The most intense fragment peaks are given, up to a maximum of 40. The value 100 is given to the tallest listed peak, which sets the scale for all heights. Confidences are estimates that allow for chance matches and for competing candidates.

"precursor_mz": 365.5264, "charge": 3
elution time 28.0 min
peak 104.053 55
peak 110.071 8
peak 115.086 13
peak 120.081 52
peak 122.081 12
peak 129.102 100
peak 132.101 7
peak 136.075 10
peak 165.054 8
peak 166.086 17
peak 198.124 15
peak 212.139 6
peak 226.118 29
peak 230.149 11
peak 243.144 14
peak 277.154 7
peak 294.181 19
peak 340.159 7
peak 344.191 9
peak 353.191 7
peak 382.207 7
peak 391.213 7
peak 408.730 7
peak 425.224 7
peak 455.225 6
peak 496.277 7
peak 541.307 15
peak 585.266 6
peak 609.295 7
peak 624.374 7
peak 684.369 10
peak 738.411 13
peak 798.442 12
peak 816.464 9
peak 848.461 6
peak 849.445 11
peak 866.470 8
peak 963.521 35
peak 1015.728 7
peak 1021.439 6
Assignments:
m/z 166.086: y1
m/z 294.181: y2
m/z 496.277: y4
m/z 624.374: y5
m/z 738.411: y6
m/z 866.470: y7
m/z 963.521: y8
m/z 277.154: y2-NH3
m/z 848.461: y7-H2O
m/z 849.445: y7-NH3
m/z 425.224: y7-NH3(2+)
m/z 198.124: internal-PQ-CO
m/z 212.139: internal-KT-H2O
m/z 226.118: internal-PQ
m/z 230.149: internal-KT
m/z 243.144: internal-NK
m/z 340.159: internal-PQN
m/z 344.191: internal-NKT
m/z 104.053: imm M
m/z 120.081: imm F
Peptide: MPQNKTTKF
Estimated confidence: confident, 99%
Matched intensity: 56% | Backbone bonds with an ion: 7 of 8 | Precursor neutral mass: 1093.557 Da

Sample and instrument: Experimental condition: organism: Homo sapiens infected with Mycobacterium bovis BCG; strain: THP-1; material: macrophage-like cells (PMA-differentiated); treatment: infection with BCG-GFP; extract: HLA class I-bound peptides (W6/32 immunoprecipitation); fraction: pooled odd HPLC fractions. The peptides were measured without protease digestion. The measurements were made on Orbitrap Fusion Lumos.